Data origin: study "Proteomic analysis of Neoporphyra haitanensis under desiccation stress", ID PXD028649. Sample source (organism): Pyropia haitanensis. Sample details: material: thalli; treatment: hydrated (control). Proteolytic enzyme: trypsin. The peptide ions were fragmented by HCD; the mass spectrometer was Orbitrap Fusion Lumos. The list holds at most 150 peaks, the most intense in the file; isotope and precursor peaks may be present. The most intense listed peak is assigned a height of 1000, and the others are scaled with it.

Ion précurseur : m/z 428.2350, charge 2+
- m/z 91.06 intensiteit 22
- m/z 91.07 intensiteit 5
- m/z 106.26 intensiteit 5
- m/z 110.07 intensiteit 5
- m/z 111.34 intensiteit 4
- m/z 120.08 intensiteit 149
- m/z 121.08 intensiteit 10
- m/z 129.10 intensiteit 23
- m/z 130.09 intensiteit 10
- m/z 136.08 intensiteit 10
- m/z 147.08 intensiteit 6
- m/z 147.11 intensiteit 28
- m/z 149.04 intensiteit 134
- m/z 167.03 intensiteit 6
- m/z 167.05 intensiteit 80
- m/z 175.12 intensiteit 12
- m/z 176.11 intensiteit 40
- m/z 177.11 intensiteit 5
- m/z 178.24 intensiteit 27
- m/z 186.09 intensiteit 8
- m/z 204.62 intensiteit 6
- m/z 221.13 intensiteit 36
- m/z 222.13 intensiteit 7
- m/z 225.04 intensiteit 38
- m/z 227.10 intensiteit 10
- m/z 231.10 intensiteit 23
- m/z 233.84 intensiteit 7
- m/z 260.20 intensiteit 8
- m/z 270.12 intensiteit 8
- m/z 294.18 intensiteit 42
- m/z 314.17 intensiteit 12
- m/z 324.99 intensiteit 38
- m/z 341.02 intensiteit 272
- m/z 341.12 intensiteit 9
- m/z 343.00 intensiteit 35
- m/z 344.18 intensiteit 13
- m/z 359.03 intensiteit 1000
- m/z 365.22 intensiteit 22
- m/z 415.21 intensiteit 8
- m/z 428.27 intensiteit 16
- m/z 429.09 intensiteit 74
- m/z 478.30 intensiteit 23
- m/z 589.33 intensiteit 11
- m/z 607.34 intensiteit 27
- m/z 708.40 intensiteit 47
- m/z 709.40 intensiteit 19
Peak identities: 147.11 y(1) | 294.18 y(2) | 365.22 y(3) | 478.30 y(4) | 607.34 y(5) | 708.40 y(6) | 129.10 y(1)-H2O | 130.09 y(1)-NH3 | 589.33 y(5)-H2O | 221.13 a(2) | 120.08 immonium F | 121.08 immonium F 13C | 222.13 a(2) 13C | 709.40 y(6) 13C
Peptide matches:
1) FTELAFK (confidence 99%)
Chemical formula: C42H62N8O11; Theoretical neutral mass: 854.4538 Da; Precursor error: +1.9 ppm; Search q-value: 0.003; Measured neutral mass: 854.455 Da; Order not shown by the fragments: none